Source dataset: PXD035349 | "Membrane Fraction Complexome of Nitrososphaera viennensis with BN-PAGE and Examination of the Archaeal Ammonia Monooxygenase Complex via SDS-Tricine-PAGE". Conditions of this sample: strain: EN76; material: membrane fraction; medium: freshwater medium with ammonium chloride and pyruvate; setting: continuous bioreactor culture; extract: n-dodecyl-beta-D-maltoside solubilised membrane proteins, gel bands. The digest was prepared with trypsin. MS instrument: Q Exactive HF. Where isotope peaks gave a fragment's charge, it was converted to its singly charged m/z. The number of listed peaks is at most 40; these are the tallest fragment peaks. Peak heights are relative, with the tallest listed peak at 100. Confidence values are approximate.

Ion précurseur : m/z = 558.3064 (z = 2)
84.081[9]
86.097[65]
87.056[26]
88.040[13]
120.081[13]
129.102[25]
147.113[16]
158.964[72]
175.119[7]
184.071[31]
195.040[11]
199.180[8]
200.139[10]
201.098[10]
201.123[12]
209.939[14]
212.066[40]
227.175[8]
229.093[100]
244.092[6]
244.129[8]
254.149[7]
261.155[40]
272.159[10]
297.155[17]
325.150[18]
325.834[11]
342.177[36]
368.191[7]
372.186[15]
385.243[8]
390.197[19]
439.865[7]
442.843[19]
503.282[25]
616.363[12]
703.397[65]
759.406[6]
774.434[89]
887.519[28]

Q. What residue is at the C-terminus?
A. Lysine (K)

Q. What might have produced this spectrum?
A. NNLASLLENK
Confidence in the match: 99%

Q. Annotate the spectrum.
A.
| m/z | ion |
|---|---|
| 147.113 | y1 |
| 261.155 | y2 |
| 390.197 | y3 |
| 503.282 | y4 |
| 616.363 | y5 |
| 703.397 | y6 |
| 774.434 | y7 |
| 887.519 | y8 |
| 229.093 | b2 |
| 342.177 | b3 |
| 129.102 | y1-H2O |
| 244.129 | y2-NH3 |
| 372.186 | y3-H2O |
| 212.066 | b2-NH3 |
| 325.150 | b3-NH3 |
| 87.056 | a1 |
| 201.098 | a2 |
| 199.180 | LL-CO internal |
| 201.123 | SL internal |
| 227.175 | LL internal |
| 244.092 | EN internal |
| 254.149 | LAS-H2O internal |
| 272.159 | LAS internal |
| 385.243 | LASL internal |
| 84.081 | imm(K-NH3) |
| 86.097 | imm(L/I) |

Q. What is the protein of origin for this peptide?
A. Uncharacterized protein (NVIE_008720, A0A060HEJ8), residues 116 to 125.